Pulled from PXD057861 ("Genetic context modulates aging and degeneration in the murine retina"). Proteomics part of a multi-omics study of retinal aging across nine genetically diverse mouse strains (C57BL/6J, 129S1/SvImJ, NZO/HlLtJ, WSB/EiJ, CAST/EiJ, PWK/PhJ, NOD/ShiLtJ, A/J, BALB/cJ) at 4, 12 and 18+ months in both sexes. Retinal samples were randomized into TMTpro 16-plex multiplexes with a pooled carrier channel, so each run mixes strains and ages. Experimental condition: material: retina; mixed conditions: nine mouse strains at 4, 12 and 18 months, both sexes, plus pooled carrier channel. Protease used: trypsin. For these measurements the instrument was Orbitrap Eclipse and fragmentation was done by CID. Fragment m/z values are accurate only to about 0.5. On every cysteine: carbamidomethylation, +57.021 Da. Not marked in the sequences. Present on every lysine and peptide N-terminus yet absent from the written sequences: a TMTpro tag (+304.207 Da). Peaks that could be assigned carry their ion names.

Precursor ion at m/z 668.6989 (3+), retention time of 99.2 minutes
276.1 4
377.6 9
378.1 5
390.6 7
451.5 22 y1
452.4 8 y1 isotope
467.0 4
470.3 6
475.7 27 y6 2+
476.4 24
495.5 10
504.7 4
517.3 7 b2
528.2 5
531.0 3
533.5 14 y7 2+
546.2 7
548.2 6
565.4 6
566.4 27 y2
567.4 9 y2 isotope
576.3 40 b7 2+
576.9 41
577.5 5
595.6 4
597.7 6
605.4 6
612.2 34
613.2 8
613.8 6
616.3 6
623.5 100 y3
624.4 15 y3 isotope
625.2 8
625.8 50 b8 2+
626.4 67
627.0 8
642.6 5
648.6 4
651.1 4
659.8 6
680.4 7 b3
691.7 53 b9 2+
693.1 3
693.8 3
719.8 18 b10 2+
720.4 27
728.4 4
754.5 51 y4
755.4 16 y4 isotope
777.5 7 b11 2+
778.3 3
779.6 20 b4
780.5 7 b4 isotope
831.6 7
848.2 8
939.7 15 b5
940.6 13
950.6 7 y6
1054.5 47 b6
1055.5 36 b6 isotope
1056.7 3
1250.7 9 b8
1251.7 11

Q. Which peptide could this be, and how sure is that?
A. LVYVCDPVMGDK 99%

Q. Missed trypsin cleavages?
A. There are none.

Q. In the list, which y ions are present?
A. y1, y2, y3, y4, y6 and y7.

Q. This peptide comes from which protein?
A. Pyridoxal kinase (Pdxk, Q8K183), residues 108 to 119.

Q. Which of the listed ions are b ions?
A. b2, b3, b4, b5, b6, b7, b8, b9, b10 and b11.